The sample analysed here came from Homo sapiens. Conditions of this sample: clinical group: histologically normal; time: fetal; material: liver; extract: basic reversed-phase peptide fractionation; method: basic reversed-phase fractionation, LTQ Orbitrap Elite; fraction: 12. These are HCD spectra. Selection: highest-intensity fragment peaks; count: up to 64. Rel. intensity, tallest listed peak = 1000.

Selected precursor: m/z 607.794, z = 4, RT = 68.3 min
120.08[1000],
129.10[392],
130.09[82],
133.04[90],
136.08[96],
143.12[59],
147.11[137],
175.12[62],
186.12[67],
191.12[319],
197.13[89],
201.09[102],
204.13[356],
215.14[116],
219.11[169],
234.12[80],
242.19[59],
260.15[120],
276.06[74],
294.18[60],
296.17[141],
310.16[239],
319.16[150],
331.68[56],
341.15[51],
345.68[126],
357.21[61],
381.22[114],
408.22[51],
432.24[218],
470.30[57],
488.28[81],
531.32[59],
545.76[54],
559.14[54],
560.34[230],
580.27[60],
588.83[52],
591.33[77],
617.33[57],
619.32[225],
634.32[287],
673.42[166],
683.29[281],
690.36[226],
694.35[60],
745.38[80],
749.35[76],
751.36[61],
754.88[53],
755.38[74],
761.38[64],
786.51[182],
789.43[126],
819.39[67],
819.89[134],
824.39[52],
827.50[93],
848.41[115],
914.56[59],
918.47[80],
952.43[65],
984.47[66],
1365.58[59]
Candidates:
1. FAQ[+0.9840]LSELHC[+57.0215]DKLHVDPENFK: 0.85
2. FAQLSELHC[+57.0215]DKLHVDPENFK isolated at M+1: 0.10
Molecular formula: C108H162N28O34S | Calculated monoisotopic mass: 2427.1529 Da | Matched intensity: 39% | Backbone bonds with an ion: 11 of 19 | Stretches of unproven order: F1-A2, S5-L7, C9-H13, P16-E17
Fragment matches, taking the likeliest candidate:
147.11	y_1
294.18	y_2
408.22	y_3
634.32	y_5
749.35	y_6
848.41	y_7
751.36	y_12²⁺
819.89	y_13²⁺
984.47	y_16²⁺
694.35	y_17³⁺
219.11	b_2
129.10	y_1-H2O
130.09	y_1-NH3
191.12	a_2
341.15	internal-PEN
357.21	internal-DKL
120.08	imm F
133.04	imm C(cam)